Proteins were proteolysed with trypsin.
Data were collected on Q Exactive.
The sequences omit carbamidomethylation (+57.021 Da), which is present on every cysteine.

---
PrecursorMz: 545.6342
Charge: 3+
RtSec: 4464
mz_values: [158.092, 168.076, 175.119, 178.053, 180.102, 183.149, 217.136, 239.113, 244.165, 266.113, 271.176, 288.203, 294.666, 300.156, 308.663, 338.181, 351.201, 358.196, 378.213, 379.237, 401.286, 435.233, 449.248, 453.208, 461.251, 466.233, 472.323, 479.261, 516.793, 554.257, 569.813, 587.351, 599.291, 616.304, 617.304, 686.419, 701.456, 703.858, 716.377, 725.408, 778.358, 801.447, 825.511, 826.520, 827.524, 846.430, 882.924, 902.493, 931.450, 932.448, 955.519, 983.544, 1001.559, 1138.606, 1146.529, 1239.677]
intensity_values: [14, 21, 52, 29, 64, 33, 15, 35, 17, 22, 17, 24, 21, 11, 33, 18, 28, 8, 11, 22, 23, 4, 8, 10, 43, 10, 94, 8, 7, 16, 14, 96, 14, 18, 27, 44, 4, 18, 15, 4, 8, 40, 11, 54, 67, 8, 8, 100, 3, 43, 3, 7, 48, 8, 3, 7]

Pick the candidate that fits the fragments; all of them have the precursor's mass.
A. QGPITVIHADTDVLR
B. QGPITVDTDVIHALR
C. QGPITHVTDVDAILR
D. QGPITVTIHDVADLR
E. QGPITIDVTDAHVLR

C, which is QGPITHVTDVDAILR. The b and y ions that match come to 6 for A, 6 for B, 12 for C, 6 for D and 6 for E.

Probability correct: 0.99
Annotation: 158.092 a2; 168.076 b2-H2O; 175.119 y1; 239.113 internal TH; 266.113 b3-NH3; 271.176 y2-NH3; 288.203 y2; 300.156 internal DAI; 308.663 b6-H2O++; 338.181 internal THV; 358.196 b7-H2O++; 378.213 b4-H2O; 401.286 y3; 449.248 internal PITH; 453.208 internal HVTD; 466.233 b9-H2O++; 472.323 y4; 479.261 b5-H2O; 569.813 y10++; 587.351 y5; 617.304 b6-NH3; 686.419 y6; 716.377 b7-NH3; 725.408 y13++; 801.447 y7; 902.493 y8; 932.448 b9-NH3; 983.544 y9-H2O; 1001.559 y9; 1146.529 b11-NH3; 1239.677 y11